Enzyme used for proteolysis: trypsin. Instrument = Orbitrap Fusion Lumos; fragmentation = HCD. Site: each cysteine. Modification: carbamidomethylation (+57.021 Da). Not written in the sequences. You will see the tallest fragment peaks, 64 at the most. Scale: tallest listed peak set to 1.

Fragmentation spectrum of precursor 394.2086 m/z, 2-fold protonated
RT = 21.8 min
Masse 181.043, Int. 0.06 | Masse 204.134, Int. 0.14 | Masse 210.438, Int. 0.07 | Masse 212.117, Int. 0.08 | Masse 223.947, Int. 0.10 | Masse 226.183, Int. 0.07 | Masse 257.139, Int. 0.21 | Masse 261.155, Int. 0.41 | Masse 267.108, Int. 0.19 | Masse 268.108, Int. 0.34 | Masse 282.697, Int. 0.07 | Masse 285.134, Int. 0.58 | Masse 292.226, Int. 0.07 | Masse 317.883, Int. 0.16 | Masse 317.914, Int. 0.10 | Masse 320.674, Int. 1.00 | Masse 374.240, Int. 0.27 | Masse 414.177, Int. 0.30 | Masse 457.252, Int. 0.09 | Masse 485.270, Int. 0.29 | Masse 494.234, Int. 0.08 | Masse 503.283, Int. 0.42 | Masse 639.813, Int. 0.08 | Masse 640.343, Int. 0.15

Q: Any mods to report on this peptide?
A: No, none to report.

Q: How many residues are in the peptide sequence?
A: 7 residues.

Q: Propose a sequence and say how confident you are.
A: FHEIGGK (99%)

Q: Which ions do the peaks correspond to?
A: 204.13 is y2, 257.14 is a2, 261.16 is y3, 267.11 is internal-HE, 285.13 is b2, 320.67 is y6++, 374.24 is y4, 414.18 is b3, 485.27 is y5-H2O, 503.28 is y5, 640.34 is y6

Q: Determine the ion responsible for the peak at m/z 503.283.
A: That's y5 at m/z 503.283, in other words the last 5 residues (EIGGK), charge 1+.

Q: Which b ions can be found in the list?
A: b2 and b3.

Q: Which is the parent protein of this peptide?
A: NADH-ubiquinone oxidoreductase 78 kDa subunit, mitochondrial (CTHT_0005960, G0RYA1, Chaetomium thermophilum), residues 163 to 169.